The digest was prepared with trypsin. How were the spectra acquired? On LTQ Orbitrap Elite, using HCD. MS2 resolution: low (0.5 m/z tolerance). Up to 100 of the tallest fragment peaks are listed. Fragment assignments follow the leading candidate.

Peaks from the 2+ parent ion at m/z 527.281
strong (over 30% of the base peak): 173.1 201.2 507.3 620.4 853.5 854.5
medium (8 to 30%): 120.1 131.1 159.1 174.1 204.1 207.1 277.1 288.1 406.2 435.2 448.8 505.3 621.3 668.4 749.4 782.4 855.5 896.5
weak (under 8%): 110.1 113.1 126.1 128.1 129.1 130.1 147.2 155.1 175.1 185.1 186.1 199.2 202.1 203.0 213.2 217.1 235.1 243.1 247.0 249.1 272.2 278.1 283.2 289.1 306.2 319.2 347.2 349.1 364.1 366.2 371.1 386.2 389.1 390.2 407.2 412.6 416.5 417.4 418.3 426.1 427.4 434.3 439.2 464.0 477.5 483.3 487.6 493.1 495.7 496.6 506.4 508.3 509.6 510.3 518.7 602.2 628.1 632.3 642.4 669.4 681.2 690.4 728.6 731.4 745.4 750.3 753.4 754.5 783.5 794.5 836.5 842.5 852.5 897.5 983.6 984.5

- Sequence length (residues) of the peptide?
  10 residues.

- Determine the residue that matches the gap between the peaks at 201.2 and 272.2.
  The gap equals 71.0 and corresponds to alanine (A), which has a residue mass of 71.0.

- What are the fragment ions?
  y1	147.2
y3	347.2
y4	434.3
y5	505.3
y6	668.4
y7	782.4
y8	853.5
b2	201.2
b3	272.2
b4	386.2
b6	620.4
y1-H2O	129.1
y8-NH3	836.5
b7-NH3	690.4
a2	173.1
y5+i	506.4
b6+i	621.3
y6+i	669.4
y7+i	783.5
y8+i	854.5

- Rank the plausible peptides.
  {"TVANYASSLK": "confident"}

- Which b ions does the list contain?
  b2, b3, b4 and b6.

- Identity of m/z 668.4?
  You are looking at y6 at m/z 668.4, which corresponds to the last 6 residues (YASSLK), charge 1+.

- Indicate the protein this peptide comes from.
  Branched-chain-amino-acid aminotransferase (Ccel_1877, B8I382, Ruminiclostridium cellulolyticum), residues 197 to 206.

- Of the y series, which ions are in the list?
  y1, y3, y4, y5, y6, y7 and y8.